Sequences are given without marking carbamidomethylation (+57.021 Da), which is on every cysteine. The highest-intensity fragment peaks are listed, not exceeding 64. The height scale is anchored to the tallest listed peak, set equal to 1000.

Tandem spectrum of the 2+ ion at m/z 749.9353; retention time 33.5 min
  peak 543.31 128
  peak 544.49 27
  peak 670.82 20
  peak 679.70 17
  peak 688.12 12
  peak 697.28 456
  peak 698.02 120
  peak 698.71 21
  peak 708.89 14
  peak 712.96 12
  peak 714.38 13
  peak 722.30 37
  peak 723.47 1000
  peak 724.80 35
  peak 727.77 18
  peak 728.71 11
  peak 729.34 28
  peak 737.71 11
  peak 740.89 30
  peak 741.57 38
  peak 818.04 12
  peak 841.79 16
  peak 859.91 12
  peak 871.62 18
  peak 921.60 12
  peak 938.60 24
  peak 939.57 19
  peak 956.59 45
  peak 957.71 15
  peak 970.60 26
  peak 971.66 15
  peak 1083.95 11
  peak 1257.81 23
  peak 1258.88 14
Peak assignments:
* 543.31 = y4+
* 970.60 = y8+
* 1257.81 = y11+ +SSL
* 956.59 = b9+
* 938.60 = b9-H2O+
* 740.89 = p-H2O++
* 544.49 = y4+ isotope
* 957.71 = b9+ isotope
* 971.66 = y8+ isotope
* 1258.88 = y11+ isotope
Match: IQSSLVNTIPLWK - probable, 90%
Modifications: none; Theoretical neutral mass: 1497.8555 Da; Precursor mass error: +0.4 ppm; Share of listed intensity explained: 15%; Bond coverage: 3 of 12; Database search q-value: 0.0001; Neutral mass: 1497.856 Da

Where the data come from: The sample analysed here came from Eubacterium limosum. Proteins were subjected to digestion with trypsin. Instrument for these spectra: Orbitrap Fusion. MS2 resolution: low (0.5 m/z tolerance).